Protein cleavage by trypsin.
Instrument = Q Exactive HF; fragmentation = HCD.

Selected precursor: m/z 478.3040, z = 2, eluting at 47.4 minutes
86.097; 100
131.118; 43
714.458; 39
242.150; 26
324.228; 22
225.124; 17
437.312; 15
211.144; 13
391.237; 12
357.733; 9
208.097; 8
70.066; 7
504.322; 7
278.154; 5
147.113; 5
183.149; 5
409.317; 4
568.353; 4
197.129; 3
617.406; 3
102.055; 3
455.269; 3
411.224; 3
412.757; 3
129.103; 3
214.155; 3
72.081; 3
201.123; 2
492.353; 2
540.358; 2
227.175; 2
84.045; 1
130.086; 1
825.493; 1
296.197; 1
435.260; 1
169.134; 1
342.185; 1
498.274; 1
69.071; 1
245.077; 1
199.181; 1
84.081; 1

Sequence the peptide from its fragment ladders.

The neutral mass of the precursor (m/z 478.3040, 2+) is 954.593 Da.

We read the y series from the C-terminus, starting from water plus a proton (19.018):
y1 147.113: +128.095 = K
y2 278.154: +131.041 = M
y3 391.237: +113.083 = L/I
y4 504.322: +113.085 = L/I
y5 617.406: +113.084 = L/I
y6 714.458: +97.052 = P
Final y -> MH+: 241.14 = a gap that could be L/I + Q

Reading, N- to C-terminus: <241.14>PLLLMK (unresolved stretches are given as masses). Read L as L or I.

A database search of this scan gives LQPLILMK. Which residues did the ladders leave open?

LQ weighs 241.143, for the gap of 241.14.
Whole peptide: calculated 954.594 Da, measured 954.593.

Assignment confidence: firm, 99%
Labelled peaks: 147.113 = y1, 278.154 = y2, 391.237 = y3, 504.322 = y4, 617.406 = y5, 714.458 = y6, 357.733 = y6++, 242.150 = b2, 129.103 = y1-H2O, 130.086 = y1-NH3, 825.493 = y7-NH3, 225.124 = b2-NH3, 435.260 = b4-NH3, 214.155 = a2, 183.149 = internal PL-CO, 199.181 = internal LI-CO, 211.144 = internal PL, 227.175 = internal LI, 324.228 = internal PLI, 437.312 = internal PLIL, 568.353 = internal PLILM, 70.066 = imm P, 84.045 = imm Q-NH3, 84.081 = imm K-NH3, 86.097 = imm L/I